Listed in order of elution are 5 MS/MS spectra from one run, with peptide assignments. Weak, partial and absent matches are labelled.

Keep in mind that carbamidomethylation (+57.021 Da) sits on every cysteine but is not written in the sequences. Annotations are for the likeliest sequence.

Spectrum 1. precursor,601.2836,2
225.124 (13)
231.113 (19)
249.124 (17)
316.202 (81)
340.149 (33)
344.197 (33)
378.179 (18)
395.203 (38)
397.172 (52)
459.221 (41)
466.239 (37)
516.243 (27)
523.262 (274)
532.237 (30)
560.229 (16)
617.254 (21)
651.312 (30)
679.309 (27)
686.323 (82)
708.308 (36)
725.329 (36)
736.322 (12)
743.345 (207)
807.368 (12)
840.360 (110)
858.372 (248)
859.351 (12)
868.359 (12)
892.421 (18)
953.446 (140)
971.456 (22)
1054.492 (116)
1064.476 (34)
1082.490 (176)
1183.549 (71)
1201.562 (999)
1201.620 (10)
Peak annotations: 231.11 b2 | 316.20 a3 | 344.20 b3 | 378.18 y3-NH3 | 395.20 y3 | 459.22 b4 | 466.24 y4 | 516.24 b5 | 523.26 y5 | 651.31 a6 | 679.31 b6 | 686.32 y6 | 736.32 b7 | 743.35 y7 | 807.37 b8 | 840.36 y8-H2O | 858.37 y8 | 953.45 y9-H2O | 971.46 y9 | 1054.49 y10 | 1201.56 precursor
Interpretation: FT[-18.0106]LDGYGAYGR
Confidence in the match: weak, 40%
Competing matches: FTLD[-18.0106]GYGAYGR [very weak, 30%]
Positional isomers that this scan does not fully resolve.

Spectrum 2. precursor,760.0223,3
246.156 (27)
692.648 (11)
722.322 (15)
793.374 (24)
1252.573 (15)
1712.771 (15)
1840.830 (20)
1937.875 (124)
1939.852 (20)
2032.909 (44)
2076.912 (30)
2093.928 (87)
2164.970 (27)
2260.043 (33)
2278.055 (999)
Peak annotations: 246.16 y2 | 1252.57 y11 | 1712.77 y15 | 1840.83 y16 | 1937.88 y17 | 2032.91 b19 | 2076.91 y19-NH3 | 2093.93 y19 | 2164.97 y20 | 2278.06 precursor
Interpretation: IAS[-18.0106]SPQESMLSRPDFSMADAR
Confidence in the match: very weak, 20%
Competing matches: IASS[-18.0106]PQESMLSRPDFSMADAR [very weak, 20%]
Positional isomers that this scan does not fully resolve.

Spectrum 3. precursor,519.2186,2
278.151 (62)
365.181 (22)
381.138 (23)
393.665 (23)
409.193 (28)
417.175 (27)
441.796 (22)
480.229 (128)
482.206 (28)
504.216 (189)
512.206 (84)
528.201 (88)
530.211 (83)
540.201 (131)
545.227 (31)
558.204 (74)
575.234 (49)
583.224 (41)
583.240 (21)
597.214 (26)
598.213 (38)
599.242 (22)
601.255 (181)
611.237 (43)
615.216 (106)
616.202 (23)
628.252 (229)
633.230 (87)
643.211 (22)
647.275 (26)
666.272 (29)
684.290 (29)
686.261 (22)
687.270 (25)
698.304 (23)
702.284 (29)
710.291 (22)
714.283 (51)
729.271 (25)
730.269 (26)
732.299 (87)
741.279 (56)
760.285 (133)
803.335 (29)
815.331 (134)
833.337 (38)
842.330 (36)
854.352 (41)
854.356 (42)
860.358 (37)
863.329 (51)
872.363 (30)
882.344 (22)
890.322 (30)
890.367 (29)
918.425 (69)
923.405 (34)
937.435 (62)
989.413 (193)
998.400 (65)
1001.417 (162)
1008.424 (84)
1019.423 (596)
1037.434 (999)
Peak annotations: 278.15 y2 | 409.19 y3 | 417.18 y7²⁺ | 480.23 y4 | 540.20 b5-H2O | 558.20 b5 | 611.24 b6-H2O | 615.22 y5-H2O | 616.20 y5-NH3 | 633.23 y5 | 729.27 y6-NH3 | 760.29 b7 | 815.33 y7-H2O | 833.34 y7 | 872.36 y8-H2O | 890.37 y8 | 1037.43 precursor
Interpretation: FGSLEAMMK and an aluminium ion in place of three protons (+23.958 Da), position not fixed by the fragments
Confidence in the match: strong, 90%

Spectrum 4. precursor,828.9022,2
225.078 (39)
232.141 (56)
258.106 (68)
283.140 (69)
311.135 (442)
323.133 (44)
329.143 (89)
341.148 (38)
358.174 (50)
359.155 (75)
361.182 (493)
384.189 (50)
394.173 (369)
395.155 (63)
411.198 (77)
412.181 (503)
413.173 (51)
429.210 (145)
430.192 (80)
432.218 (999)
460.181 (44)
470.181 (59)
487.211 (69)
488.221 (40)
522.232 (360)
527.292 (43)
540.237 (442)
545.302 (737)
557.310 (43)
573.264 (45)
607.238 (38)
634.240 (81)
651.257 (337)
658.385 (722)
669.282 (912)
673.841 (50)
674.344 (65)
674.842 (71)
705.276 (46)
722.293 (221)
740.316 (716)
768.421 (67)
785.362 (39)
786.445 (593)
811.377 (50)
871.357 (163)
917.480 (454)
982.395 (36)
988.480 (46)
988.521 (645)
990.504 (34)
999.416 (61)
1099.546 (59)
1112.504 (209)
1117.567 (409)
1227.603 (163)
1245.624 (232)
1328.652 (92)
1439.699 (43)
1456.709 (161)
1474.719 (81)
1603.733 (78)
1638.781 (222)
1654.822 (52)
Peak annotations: 232.14 y2 | 258.11 internal QE | 283.14 internal AQT[-18.0106] | 311.14 b3-H2O | 329.14 b3 | 361.18 y3 | 384.19 a4 | 394.17 b4-H2O | 395.16 b4-NH3 | 411.20 internal AQT[-18.0106]Q | 412.18 b4 | 432.22 y4 | 460.18 internal QEAM | 522.23 b5-H2O | 527.29 y5-H2O | 540.24 b5 | 545.30 y5 | 658.39 y6 | 669.28 b6 | 740.32 b7 | 786.45 y7 | 871.36 b8 | 917.48 y8 | 982.40 b9-NH3 | 988.52 y9 | 999.42 b9 | 1099.55 y10-H2O | 1112.50 b10 | 1117.57 y10 | 1227.60 y11-H2O | 1245.62 y11 | 1328.65 y12 | 1439.70 y13-NH3 | 1456.71 y13
Interpretation: EAQT[-18.0106]QEAMQLLAEGR
Confidence in the match: strong, 85%
Modified residues: dehydration on T4
Formula: C68H113N21O25S
Bond coverage: 12 of 14

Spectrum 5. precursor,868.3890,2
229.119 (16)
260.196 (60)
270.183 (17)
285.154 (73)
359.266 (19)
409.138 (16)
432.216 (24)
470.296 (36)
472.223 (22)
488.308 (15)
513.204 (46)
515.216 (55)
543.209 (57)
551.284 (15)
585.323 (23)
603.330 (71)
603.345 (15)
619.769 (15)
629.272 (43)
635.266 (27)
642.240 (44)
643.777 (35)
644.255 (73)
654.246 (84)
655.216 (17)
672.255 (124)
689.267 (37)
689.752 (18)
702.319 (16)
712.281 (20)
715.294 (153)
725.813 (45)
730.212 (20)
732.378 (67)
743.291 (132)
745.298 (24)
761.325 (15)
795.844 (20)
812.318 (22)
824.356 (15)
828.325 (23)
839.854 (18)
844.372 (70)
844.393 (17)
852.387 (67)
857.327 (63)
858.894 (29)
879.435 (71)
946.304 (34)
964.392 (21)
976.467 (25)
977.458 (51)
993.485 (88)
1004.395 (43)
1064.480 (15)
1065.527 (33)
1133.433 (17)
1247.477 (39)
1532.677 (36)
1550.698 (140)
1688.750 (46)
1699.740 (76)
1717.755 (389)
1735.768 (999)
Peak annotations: 260.20 y2 | 285.15 b3 | 359.27 y3 | 432.22 b4 | 470.30 y4-H2O | 488.31 y4 | 585.32 y5-H2O | 603.33 y5 | 643.78 y11-H2O²⁺ | 644.26 a6 | 654.25 b6-H2O | 672.26 b6 | 715.29 a7 | 732.38 y6 | 743.29 b7 | 824.36 y14-NH3²⁺ | 857.33 b8 | 879.44 y7 | 976.47 y8-NH3 | 993.49 y8 | 1004.40 b9 | 1133.43 b10 | 1532.68 y13-H2O | 1550.70 y13 | 1735.77 precursor
Interpretation: ANVFSEANFEDEVLK with an aluminium ion in place of three protons (+23.958 Da) (unlocalised)
Confidence in the match: strong, 90%

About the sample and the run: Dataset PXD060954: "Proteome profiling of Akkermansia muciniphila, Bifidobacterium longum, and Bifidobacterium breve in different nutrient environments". Sample source (organism): Akkermansia muciniphila ATCC BAA-835. Sample conditions: strain: ATCC BAA-835; treatment: monoculture; medium: BHI base medium; material: cell pellet; time: 24 h. Protease for the digest: trypsin. The data come from timsTOF Pro.